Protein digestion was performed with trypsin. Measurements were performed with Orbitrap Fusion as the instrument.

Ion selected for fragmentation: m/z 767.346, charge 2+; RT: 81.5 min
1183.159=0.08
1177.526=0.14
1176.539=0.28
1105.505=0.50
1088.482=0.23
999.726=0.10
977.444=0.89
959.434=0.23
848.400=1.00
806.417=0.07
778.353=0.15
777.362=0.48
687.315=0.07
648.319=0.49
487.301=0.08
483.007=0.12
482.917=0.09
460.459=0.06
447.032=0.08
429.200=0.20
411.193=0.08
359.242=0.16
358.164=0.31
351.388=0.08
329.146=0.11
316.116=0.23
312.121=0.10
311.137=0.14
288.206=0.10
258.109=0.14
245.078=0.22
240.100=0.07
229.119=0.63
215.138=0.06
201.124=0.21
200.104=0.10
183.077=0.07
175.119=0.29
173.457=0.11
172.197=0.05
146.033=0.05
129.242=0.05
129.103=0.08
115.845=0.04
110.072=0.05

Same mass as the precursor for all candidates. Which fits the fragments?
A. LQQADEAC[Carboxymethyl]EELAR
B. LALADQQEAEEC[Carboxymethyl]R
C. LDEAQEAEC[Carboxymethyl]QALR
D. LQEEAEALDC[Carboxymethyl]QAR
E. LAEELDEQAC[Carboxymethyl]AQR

(C)
Series b and y, matched ions: 3 for A, 1 for B, 13 for C, 1 for D and 1 for E.

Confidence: very high
Peaks accounted for: 175.119 -> y(1) | 288.206 -> y(2) | 359.242 -> y(3) | 487.301 -> y(4) | 648.319 -> y(5) | 777.362 -> y(6) | 848.400 -> y(7) | 977.444 -> y(8) | 1105.505 -> y(9) | 1176.539 -> y(10) | 229.119 -> b(2) | 358.164 -> b(3) | 429.200 -> b(4) | 959.434 -> y(8)-H2O | 1088.482 -> y(9)-NH3 | 411.193 -> b(4)-H2O | 201.124 -> a(2) | 200.104 -> internal AQ | 240.100 -> internal QE-H2O | 245.078 -> internal DE | 258.109 -> internal QE | 311.137 -> internal EAQ-H2O | 316.116 -> internal DEA | 329.146 -> internal EAQ